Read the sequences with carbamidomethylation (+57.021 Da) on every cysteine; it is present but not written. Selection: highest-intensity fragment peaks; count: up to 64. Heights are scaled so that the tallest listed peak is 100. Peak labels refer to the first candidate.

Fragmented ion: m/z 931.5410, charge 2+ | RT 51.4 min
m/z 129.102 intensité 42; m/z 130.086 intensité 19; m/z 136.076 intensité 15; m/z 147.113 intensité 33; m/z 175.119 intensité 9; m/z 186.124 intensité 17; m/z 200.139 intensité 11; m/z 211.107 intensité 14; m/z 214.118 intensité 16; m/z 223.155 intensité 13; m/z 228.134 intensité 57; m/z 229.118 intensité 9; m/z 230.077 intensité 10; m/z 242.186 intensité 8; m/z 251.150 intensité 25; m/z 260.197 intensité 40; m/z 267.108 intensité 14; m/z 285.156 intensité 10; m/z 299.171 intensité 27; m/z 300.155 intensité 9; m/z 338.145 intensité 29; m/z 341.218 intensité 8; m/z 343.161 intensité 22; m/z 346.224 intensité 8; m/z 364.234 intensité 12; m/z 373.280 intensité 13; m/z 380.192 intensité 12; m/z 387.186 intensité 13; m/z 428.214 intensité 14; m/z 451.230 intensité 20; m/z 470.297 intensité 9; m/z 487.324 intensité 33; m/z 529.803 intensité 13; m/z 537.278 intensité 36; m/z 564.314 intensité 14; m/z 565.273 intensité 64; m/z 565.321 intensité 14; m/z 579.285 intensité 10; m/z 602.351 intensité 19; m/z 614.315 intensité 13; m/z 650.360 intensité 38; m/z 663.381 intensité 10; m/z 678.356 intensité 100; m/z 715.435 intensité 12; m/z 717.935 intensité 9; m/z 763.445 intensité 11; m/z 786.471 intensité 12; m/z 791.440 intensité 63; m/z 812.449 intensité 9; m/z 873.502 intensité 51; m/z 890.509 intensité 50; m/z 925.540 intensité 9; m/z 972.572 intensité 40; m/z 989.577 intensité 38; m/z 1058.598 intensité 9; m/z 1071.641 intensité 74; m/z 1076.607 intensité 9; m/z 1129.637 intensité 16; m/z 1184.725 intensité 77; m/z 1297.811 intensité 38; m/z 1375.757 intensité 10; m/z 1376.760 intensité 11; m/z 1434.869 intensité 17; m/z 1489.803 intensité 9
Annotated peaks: y1+ +K 147.113; y2+ +L 260.197; y3+ +L 373.280; y4+ +N 487.324; y5+ +D 602.351; y6+ +I 715.435; y7+ +A 786.471; y8+ +S 873.502; y9+ +V 972.572; y10+ +V 1071.641; y11+ +I 1184.725; y12+ +L 1297.811; y13+ +H 1434.869; y13++ 717.935; b2+ +VQ 228.134; b3+ +A 299.171; b4+ +E 428.214; b5+ +H 565.273; b6+ +L 678.356; b7+ +I 791.440; b8+ +V 890.509; b9+ +V 989.577; b10+ +S 1076.607; b13+ +AID 1375.757; b14+ +N 1489.803; y1-H2O+ 129.102; y1-NH3+ 130.086; y2-H2O+ 242.186; y4-NH3+ 470.297; b2-NH3+ 211.107; b10-H2O+ 1058.598; b10-H2O++ 529.803; b11-H2O+ 1129.637; b11-H2O++ 565.321; a2+ 200.139; a5+ 537.278; a6+ 650.360; a7+ 763.445; int(HL-CO) 223.155; int(ID) 229.118; int(DN) 230.077; int(HL) 251.150; int(EH) 267.108; int(AID) 300.155; int(AEH) 338.145; int(NLL) 341.218; int(IDN) 343.161; int(HLI) 364.234; int(EHL) 380.192; int(SAID) 387.186; int(AEHL) 451.230; b13+ isotope 1376.760
Best hit: VQAEHLIVVSAIDNLLK (almost certain)
Monoisotopic mass: 1861.0673 Da | Error: +0.1 ppm | Backbone bonds with an ion: 15 of 16 | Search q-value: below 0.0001 | From protein: N-acetyl-gamma-glutamyl-phosphate reductase (argC, B6EMN6) | Protein's organism: Aliivibrio salmonicida | Neutral mass: 1861.067 Da | Residues the ladder does not order: V1-Q2

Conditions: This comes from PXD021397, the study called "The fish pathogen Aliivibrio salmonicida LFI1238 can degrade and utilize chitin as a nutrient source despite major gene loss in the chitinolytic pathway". Organism: Aliivibrio salmonicida LFI1238. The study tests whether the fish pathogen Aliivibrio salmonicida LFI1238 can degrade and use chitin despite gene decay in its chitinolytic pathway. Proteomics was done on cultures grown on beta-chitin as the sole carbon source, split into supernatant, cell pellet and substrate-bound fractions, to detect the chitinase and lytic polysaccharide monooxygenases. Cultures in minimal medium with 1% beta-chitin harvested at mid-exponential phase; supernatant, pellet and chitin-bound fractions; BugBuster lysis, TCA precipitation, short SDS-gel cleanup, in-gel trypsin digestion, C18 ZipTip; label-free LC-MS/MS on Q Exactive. Proteins were digested with trypsin. The peptide ions were fragmented by HCD; the mass spectrometer was Q Exactive.